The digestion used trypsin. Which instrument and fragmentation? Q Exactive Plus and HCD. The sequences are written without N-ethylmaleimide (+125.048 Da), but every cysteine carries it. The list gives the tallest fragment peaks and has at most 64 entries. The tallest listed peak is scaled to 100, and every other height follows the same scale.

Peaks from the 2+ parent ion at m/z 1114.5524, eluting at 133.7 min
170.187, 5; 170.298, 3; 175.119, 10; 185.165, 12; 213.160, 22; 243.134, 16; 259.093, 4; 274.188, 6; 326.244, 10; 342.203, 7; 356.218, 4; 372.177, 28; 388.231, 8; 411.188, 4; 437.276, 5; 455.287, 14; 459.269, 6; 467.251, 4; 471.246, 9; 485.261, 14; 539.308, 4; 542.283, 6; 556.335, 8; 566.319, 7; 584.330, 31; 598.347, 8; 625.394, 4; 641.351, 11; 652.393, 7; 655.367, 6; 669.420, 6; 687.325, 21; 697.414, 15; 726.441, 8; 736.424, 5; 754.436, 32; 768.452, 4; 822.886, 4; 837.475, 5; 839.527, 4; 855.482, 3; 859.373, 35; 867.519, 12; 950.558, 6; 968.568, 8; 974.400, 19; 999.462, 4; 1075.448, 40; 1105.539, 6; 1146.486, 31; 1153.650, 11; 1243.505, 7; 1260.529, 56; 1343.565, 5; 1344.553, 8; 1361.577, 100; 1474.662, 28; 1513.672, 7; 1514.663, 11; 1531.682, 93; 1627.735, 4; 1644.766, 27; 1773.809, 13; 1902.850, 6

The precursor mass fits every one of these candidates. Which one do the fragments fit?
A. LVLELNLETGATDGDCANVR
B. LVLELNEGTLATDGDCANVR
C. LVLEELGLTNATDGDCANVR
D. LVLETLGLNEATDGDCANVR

LVLEELGLTNATDGDCANVR, choice C. b and y ions matched: 15 for A, 15 for B, 26 for C and 19 for D.

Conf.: confident
Peaks accounted for:
- y1, 175.119
- a2, 185.165
- b2, 213.160
- int LE, 243.134
- int EE, 259.093
- y2, 274.188
- b3, 326.244
- int VLE, 342.203
- int LEE, 372.177
- y3, 388.231
- b4-H2O, 437.276
- b4, 455.287
- y4, 459.269
- int VLEE, 471.246
- int LEEL, 485.261
- a5, 556.335
- b5-H2O, 566.319
- b5, 584.330
- a6, 669.420
- y5, 687.325
- b6, 697.414
- a7, 726.441
- b7-H2O, 736.424
- b7, 754.436
- y15++, 822.886
- a8, 839.527
- y7, 859.373
- b8, 867.519
- b9-H2O, 950.558
- b9, 968.568
- y8, 974.400
- y18-H2O++, 999.462
- y9, 1075.448
- prec-H2O++, 1105.539
- y10, 1146.486
- b11, 1153.650
- y11-NH3, 1243.505
- y11, 1260.529
- y12-H2O, 1343.565
- y12-NH3, 1344.553
- y12, 1361.577
- y13, 1474.662
- y14-H2O, 1513.672
- y14-NH3, 1514.663
- y14, 1531.682
- y15-NH3, 1627.735
- y15, 1644.766
- y16, 1773.809
- y17, 1902.850